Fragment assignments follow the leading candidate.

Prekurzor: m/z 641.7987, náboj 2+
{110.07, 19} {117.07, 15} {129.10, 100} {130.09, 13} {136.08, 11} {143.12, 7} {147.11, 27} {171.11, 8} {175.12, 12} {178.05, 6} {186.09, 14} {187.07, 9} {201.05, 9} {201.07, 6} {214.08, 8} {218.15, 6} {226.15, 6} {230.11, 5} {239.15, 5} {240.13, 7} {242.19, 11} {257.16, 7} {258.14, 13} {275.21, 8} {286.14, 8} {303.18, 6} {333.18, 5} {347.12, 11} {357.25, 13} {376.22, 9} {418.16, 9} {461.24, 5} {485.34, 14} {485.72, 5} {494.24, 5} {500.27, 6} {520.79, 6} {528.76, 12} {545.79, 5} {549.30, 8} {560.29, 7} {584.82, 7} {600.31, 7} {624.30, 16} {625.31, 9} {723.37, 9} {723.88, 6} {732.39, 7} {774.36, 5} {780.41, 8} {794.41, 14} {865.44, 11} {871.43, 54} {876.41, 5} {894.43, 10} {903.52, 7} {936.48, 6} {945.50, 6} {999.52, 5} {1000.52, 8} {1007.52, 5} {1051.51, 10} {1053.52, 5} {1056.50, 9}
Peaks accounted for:
147.11,y1+
218.15,y2+
333.18,y3+
461.24,y4+
624.30,y5+
723.37,y6+
794.41,y7+
865.44,y8+
936.48,y9+
1051.51,y10+
347.12,b3+
418.16,b4+
129.10,y1-H2O+
130.09,y1-NH3+
214.08,b2-H2O+
117.07,a1+
136.08,immonium Y
Peptide candidates:
#1 [Carbamidomethyl]-SSDAAAVYQDAK (favoured, 70%)
Measured neutral mass: 1281.583 Da

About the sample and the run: The sample was prepared from Tenebrio molitor. The sample: material: ovary; time: 1 days post-eclosion. Proteolysis was carried out with trypsin. Fragment spectra were generated by HCD and measured on Q Exactive HF.